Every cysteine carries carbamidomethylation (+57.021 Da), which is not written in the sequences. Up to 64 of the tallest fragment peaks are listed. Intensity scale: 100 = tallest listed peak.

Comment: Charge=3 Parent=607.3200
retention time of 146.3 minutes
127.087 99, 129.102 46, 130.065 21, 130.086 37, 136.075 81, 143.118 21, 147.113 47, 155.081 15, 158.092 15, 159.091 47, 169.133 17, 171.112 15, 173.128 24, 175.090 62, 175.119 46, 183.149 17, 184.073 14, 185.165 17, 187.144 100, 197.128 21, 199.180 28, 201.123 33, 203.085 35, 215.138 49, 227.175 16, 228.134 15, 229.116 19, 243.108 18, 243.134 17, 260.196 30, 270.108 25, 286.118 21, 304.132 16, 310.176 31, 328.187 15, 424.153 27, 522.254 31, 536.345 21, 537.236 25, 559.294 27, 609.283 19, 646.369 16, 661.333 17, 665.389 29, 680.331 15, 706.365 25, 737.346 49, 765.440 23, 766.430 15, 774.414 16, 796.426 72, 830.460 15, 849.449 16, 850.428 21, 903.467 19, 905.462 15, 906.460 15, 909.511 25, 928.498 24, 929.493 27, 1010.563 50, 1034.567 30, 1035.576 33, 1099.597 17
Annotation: y1-H2O at 129.102, y1-NH3 at 130.086, Y immonium at 136.075, y1 at 147.113, a2 at 158.092, b3 at 243.108, y2 at 310.176, y4 at 522.254, y5 at 609.283, y6 at 680.331, y7 at 737.346, y8 at 850.428
Proposed peptide: NAGALTTLLDLGASPDYK
Estimated confidence: very likely
Alternative assignments: -
Mods: none
Matched intensity: 22%
Bond coverage: 8 of 17
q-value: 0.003
Protein: SH3 and multiple ankyrin repeat domains protein 3 (Shank3, Q4ACU6)
Position in protein: 195-212
Precursor neutral mass: 1818.938 Da

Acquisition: Biological source: Mus musculus. Recorded for this sample: genotype: wild type. Proteins were digested with trypsin. MS/MS on Q Exactive Plus, fragmentation by HCD.